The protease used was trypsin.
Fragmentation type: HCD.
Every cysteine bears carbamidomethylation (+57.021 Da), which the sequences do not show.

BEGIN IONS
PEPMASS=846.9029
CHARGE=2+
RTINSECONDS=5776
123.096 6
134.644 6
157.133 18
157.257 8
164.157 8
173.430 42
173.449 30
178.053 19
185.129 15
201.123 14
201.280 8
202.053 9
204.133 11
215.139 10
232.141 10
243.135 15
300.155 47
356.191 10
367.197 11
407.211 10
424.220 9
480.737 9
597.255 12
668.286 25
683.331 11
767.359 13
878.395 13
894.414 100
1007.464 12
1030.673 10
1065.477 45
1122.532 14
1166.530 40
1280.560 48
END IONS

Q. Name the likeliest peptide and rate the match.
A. ALDINTGNPNFETMR
Confidence in the match: 99%

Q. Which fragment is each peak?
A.
157.133	a2
185.129	b2
300.155	b3
407.211	y3
683.331	y5
894.414	y7
1065.477	y9
1166.530	y10
1280.560	y11
Probable second peptide in the scan: ELAQQVQQVADDYGK, 2+, precursor 846.42. Ions: y2 204.133, b2 243.135, y3 367.197, y5 597.255, y6 668.286, y7 767.359